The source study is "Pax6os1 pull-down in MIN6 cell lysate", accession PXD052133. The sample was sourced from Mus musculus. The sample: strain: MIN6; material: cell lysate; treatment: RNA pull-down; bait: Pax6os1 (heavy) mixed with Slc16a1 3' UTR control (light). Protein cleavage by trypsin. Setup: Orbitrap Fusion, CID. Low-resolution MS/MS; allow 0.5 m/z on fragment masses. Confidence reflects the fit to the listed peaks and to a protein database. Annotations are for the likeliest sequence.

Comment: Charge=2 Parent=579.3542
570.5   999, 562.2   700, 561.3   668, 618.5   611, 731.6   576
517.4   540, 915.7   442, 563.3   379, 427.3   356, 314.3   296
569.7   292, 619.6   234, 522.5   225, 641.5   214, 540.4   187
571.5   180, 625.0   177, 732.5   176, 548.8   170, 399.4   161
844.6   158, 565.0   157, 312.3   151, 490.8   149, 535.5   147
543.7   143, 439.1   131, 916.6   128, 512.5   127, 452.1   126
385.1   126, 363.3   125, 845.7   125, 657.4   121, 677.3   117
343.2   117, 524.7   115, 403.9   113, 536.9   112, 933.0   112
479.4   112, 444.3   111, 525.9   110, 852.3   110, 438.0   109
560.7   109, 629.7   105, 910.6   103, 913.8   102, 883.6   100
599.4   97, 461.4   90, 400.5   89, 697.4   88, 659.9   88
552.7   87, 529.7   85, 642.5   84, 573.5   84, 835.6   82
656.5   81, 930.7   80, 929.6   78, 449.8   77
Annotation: b_3 at 314.3 | b_4 at 427.3 | y_5 at 517.4 | b_5 at 540.4 | parent-H2O++ at 570.5 | y_6 at 618.5 | y_6 M+1 at 619.6 | b_6 at 641.5 | b_6 M+1 at 642.5 | y_7 at 731.6 | y_7 M+1 at 732.5 | b_8 at 835.6 | y_8 at 844.6 | y_9 at 915.7 | y_9 M+1 at 916.6
Match: LEAIITPPPAK(+8.01) [confident, 99%]
Molecular formula: C48[13C]6H92N10[15N]2O15 | Error: -0.7 ppm | Cleavages seen: 6 of 10 | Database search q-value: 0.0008 | Taxon: Mus musculus | Residues whose order the peaks leave open: L1-E2, P9-K11